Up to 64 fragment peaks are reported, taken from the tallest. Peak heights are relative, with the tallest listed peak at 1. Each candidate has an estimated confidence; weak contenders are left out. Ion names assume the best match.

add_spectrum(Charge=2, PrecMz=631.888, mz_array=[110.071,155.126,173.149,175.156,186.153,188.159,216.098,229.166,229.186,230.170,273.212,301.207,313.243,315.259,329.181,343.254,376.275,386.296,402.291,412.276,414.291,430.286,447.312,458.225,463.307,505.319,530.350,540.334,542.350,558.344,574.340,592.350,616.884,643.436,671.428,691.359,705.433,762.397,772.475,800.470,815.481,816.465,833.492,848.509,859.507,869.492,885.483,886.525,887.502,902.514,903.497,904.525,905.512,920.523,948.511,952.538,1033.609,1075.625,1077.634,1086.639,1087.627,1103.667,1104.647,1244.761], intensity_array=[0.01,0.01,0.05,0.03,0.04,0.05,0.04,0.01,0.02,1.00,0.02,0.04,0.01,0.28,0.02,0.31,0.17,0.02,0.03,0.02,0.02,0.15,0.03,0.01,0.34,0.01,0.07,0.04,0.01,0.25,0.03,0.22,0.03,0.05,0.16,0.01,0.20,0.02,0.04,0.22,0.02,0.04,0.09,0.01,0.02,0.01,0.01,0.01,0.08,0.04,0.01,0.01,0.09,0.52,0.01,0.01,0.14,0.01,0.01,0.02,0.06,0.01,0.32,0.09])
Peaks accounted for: 376.275 [y1], 463.307 [y2], 592.350 [y3], 705.433 [y4], 833.492 [y5], 920.523 [y6], 343.254 [b1], 430.286 [b2], 558.344 [b3], 671.428 [b4], 800.470 [b5], 887.502 [b6], 574.340 [y3-H2O], 815.481 [y5-H2O], 816.465 [y5-NH3], 902.514 [y6-H2O], 903.497 [y6-NH3], 412.276 [b2-H2O], 540.334 [b3-H2O], 869.492 [b6-H2O], 315.259 [a1], 402.291 [a2], 530.350 [a3], 643.436 [a4], 772.475 [a5], 859.507 [a6], 216.098 [internal SQ], 329.181 [internal SQL], 458.225 [internal SQLE], 230.170 [cleaved tag]
Proposed peptide: (+229.16)-ISQLESK(+229.16)
Assignment confidence: confident
PTMs: a TMT 6/10/11-plex tag on the N-terminus and a TMT 6/10/11-plex tag on K7
Calculated mass: 1261.7647 Da
Share of listed intensity explained: 78%
Cleavages seen: 6 of 6
Observed mass: 1261.761 Da

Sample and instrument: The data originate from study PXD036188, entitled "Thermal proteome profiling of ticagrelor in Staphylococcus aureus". Organism: Staphylococcus aureus. Cells or lysate treated with ticagrelor doses, heated across a temperature range; soluble protein collected, processed by modified SP3, trypsin-digested, TMT-labelled, analysed by shotgun LC-MS/MS on a Q Exactive Orbitrap. The enzyme used for digestion was trypsin. The spectra were recorded on Q Exactive.